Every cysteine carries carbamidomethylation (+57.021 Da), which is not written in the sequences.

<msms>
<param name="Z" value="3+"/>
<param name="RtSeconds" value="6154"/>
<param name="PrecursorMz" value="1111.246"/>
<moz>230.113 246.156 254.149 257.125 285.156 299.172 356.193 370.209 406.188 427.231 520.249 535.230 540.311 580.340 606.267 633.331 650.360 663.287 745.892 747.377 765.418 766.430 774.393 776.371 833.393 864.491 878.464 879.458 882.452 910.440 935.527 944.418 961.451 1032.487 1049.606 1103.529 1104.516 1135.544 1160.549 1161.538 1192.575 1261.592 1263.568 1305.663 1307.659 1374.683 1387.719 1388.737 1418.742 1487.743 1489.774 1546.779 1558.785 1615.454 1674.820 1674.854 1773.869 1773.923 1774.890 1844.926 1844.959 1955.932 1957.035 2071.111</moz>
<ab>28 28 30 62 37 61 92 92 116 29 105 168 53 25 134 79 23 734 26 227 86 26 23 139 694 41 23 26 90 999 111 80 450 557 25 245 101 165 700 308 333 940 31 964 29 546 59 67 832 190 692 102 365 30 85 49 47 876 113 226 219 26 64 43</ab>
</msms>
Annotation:
246.156 → y2 +AR
406.188 → y3 +C
535.230 → y4 +E
606.267 → y5 +A
663.287 → y6 +G
776.371 → y7 +I
833.393 → y8 +G
961.451 → y9 +Q
1032.487 → y10 +A
1103.529 → y11 +A
1160.549 → y12 +G
1261.592 → y13 +T
1374.683 → y14 +I
1487.743 → y15 +I
1558.785 → y16 +A
520.249 → b5
633.331 → b6 +L
747.377 → b7 +N
910.440 → b8 +Y
1135.544 → b10 +PQ
1192.575 → b11 +G
1305.663 → b12 +L
1418.742 → b13 +L
1489.774 → b14 +A
1546.779 → b15 +G
1674.854 → b16 +Q
1773.923 → b17 +V
1844.959 → b18 +A
2071.111 → b20 +II
944.418 → y9-NH3
878.464 → b17-H2O^2
230.113 → int TGA
257.125 → int AGQ
285.156 → int GQV
299.172 → int QGL
356.193 → int AGQV
370.209 → int LAGQ
580.340 → int PQGLLA
Ranking:
  (-17.03)-QIASHLNYPQGLLAGQVAIITGAAQGIGAECAR (confidence 99%)
Monoisotopic mass: 3330.7143 Da
Intensity explained: 87%
Cleavages seen: 26 of 32
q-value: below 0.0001
Species: Sordaria macrospora
Precursor neutral mass: 3330.716 Da

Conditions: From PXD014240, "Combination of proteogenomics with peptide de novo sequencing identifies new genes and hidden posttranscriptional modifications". Species: Sordaria macrospora. Sample details: strain: R19027 (wild type); genotype: wild type; genome: PRJNA391581; material: mycelium; time: 7 days; medium: BMM liquid medium; method: trypsin digestion, pH 8. Peptides were generated by digestion with trypsin.